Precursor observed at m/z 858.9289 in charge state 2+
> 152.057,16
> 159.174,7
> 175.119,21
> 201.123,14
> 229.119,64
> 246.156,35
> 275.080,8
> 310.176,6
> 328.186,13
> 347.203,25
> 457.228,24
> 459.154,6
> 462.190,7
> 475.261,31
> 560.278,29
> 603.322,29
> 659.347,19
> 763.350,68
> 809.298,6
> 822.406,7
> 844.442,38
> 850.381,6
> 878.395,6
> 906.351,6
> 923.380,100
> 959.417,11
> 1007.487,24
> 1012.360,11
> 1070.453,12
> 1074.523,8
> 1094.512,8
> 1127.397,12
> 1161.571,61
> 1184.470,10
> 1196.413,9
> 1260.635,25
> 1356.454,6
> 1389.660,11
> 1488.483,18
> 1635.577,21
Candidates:
1) EVVEVSTEPQTIEEK 90%
PTMs: none; Calculated monoisotopic mass: 1715.8465 Da; Precursor error: -1.9 ppm; Cleavages seen: 6 of 14; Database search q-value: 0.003; Stretches of unproven order: E1-V2, T7-E8, P9-K15
Peak labels: 201.12 [a2], 229.12 [b2], 310.18 [b3-H2O], 328.19 [b3], 457.23 [b4], 844.44 [y7], 1074.52 [y9], 1161.57 [y10], 1260.64 [y11], 1389.66 [y12]

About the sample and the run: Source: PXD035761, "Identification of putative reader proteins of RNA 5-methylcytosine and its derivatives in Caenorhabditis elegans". Derived from Caenorhabditis elegans. Whole-worm lysate pulldown with biotinylated modified RNA baits; TCEP reduction, iodoacetamide alkylation, Lys-C/trypsin digestion, C18 desalting; nano RP-LC (50 cm EASY-Spray C18, 4 h gradient) on Q Exactive, DDA top-15 HCD; MaxQuant, iBAQ. Sample details: material: whole worm lysate, RNA bait pulldown; time: gravid adult; medium: NGM plates with E. coli HB101. Digestion was done with trypsin. Instrument: Q Exactive. Fragment m/z values are singly charged equivalents where a charge could be assigned, and as recorded otherwise.